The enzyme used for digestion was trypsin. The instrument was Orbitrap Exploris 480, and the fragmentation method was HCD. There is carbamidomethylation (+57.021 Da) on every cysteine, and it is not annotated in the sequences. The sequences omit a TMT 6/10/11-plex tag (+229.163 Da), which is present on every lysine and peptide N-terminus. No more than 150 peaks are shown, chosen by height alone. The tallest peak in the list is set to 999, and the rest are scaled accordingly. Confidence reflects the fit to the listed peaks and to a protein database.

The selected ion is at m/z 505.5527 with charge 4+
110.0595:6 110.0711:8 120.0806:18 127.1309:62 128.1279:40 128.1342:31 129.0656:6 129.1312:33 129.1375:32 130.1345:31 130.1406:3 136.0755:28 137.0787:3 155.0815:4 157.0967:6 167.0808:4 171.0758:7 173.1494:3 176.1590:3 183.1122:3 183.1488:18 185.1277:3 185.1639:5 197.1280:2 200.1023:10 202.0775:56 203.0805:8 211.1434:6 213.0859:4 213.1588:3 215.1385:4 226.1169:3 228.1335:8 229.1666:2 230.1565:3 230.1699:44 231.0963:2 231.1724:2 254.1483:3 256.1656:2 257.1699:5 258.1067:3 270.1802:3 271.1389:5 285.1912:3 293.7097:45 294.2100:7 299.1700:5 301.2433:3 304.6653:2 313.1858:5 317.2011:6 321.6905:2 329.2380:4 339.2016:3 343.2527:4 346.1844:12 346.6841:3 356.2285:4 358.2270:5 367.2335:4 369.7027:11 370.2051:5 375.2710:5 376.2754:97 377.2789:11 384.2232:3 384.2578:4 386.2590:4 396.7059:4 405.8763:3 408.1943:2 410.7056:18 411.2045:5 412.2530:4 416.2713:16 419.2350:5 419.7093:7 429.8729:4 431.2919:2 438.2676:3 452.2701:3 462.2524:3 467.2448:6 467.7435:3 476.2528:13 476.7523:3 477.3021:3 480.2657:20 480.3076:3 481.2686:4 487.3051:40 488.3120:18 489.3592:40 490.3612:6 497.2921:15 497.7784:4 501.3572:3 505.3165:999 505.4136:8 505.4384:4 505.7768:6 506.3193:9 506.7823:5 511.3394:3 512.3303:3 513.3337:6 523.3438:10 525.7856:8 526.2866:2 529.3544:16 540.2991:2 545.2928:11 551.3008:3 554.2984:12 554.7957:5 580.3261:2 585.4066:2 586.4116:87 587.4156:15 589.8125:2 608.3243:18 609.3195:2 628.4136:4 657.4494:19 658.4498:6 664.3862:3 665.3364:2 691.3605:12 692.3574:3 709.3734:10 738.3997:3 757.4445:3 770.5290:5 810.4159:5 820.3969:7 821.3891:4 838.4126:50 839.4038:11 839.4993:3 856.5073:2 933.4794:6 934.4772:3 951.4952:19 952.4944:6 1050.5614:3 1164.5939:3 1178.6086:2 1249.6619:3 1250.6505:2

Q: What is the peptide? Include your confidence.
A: SYQTEIVGAALAPLK
Certainty: secure, 99%
Other candidates: -

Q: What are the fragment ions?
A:
| m/z | ion |
|---|---|
| 376.2754 | y1 |
| 489.3592 | y2 |
| 586.4116 | y3 |
| 293.7097 | y3++ |
| 657.4494 | y4 |
| 770.5290 | y5 |
| 317.2011 | b1 |
| 480.2657 | b2 |
| 608.3243 | b3 |
| 709.3734 | b4 |
| 838.4126 | b5 |
| 951.4952 | b6 |
| 1050.5614 | b7 |
| 1249.6619 | b10 |
| 462.2524 | b2-H2O |
| 691.3605 | b4-H2O |
| 820.3969 | b5-H2O |
| 821.3891 | b5-NH3 |
| 933.4794 | b6-H2O |
| 452.2701 | a2 |
| 580.3261 | a3 |
| 810.4159 | a5 |
| 129.0656 | int GA |
| 157.0967 | int VG |
| 183.1488 | int PL-CO |
| 185.1277 | int AL |
| 185.1639 | int IV-CO |
| 200.1023 | int GAA |
| 211.1434 | int PL |
| 213.0859 | int TE-H2O |
| 213.1588 | int IV |
| 228.1335 | int VGA |
| 231.0963 | int TE |
| 256.1656 | int AAL |
| 270.1802 | int IVG |
| 299.1700 | int VGAA |
| 313.1858 | int GAAL |
| 136.0755 | imm(Y) |
| 230.1699 | tag ion |
| 127.1309 | reporter ion |
| 128.1279 | reporter ion |
| 128.1342 | reporter ion |
| 129.1312 | reporter ion |
| 129.1375 | reporter ion |
| 130.1345 | reporter ion |
| 130.1406 | reporter ion |
| 137.0787 | imm(Y) isotope |
| 231.1724 | tag ion isotope |
| 294.2100 | y3++ isotope |
| 377.2789 | y1 isotope |
| 481.2686 | b2 isotope |
| 490.3612 | y2 isotope |
| 587.4156 | y3 isotope |
| 658.4498 | y4 isotope |
| 692.3574 | b4-H2O isotope |
| 934.4772 | b6-H2O isotope |
| 952.4944 | b6 isotope |

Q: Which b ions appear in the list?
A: b1, b2, b3, b4, b5, b6, b7 and b10.

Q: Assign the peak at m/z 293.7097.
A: The signal at m/z 293.7097 corresponds to y3++, namely the last 3 residues (PLK), charge 2+.